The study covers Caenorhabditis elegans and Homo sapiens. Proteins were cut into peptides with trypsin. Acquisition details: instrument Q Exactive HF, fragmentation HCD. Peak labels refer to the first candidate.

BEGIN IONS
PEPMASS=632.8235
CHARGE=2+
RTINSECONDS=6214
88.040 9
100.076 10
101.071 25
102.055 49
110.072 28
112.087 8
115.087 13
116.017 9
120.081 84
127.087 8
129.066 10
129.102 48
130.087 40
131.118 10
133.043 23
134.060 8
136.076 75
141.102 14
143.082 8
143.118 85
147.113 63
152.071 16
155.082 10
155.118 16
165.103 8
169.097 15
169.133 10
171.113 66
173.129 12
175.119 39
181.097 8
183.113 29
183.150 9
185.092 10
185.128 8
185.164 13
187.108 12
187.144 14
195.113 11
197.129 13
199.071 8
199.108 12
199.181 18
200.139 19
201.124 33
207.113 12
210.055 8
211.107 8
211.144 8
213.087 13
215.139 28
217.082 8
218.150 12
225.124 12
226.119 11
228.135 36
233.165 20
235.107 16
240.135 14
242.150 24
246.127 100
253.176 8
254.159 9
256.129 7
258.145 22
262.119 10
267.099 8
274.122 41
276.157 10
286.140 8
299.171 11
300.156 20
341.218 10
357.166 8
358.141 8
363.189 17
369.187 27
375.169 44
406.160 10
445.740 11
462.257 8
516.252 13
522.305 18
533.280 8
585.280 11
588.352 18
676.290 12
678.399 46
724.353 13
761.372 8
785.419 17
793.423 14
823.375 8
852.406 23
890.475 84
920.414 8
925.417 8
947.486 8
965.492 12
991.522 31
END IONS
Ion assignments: 175.119 [y1+], 522.305 [y4+], 678.399 [y6+], 793.423 [y7+], 890.475 [y8+], 445.740 [y8++], 991.522 [y9+], 274.122 [b2+], 375.169 [b3+], 133.043 [a1+], 246.127 [a2+], 88.040 [imm D], 112.087 [imm R-NH3], 120.081 [imm F]
Ranked matches:
- C(+57.02)LTPDGVFISR 99%
Modified residues: carbamidomethylation on C1
Precursor mass error: +3.4 ppm
Explained intensity: 27%
Bonds covered: 6 of 10
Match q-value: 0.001
From protein: Innexin-5 (inx-5, Q23027)
Protein positions: 347-357
Protein's organism: Caenorhabditis elegans
Residues the ladder does not order: C1-L2, G6-V7, F8-S10